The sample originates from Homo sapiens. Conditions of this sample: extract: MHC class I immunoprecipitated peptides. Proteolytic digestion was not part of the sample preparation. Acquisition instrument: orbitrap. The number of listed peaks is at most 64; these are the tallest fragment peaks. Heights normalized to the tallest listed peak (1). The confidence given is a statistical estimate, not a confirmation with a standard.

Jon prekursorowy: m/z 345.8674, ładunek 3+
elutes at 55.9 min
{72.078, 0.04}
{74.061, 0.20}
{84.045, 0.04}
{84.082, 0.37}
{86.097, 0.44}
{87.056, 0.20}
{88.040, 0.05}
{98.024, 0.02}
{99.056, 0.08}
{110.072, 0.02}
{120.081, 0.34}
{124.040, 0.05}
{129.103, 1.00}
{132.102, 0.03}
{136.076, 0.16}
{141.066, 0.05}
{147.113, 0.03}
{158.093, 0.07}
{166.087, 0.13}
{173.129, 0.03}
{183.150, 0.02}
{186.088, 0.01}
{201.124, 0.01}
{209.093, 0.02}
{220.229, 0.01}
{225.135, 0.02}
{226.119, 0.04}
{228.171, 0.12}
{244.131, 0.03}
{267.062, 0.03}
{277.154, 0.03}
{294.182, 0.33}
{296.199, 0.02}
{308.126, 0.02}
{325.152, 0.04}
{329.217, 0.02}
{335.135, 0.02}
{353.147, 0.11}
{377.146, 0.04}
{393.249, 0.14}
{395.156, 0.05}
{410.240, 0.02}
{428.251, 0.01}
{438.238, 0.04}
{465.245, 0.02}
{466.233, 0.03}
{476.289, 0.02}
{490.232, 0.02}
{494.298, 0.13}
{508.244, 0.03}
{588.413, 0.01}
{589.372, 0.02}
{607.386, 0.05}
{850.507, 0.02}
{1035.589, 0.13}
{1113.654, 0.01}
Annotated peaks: 166.09 (y1+ +F) | 294.18 (y2+ +K) | 393.25 (y3+ +V) | 494.30 (y4+ +T) | 607.39 (y5+ +L) | 850.51 (y7+ +DK) | 186.09 (b2+ +NA) | 277.15 (y2-NH3+) | 476.29 (y4-H2O+) | 589.37 (y5-H2O+) | 87.06 (a1+) | 158.09 (a2+) | 1035.59 (prec+) | 329.22 (TVK internal) | 428.25 (ADKL internal) | 74.06 (Imm-T) | 84.08 (Imm-K-NH3) | 86.10 (Imm-L/I) | 88.04 (Imm-D) | 120.08 (Imm-F)
What it could be: {"NADKLTVKF": "99%"}
Modifications: none
Matched intensity: 54%
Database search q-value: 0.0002
From protein: HEAT repeat-containing protein 1 (HEATR1, Q9H583)
Protein positions: 1568-1576
Organism: Homo sapiens
Stretches of unproven order: N1-A2, D3-K4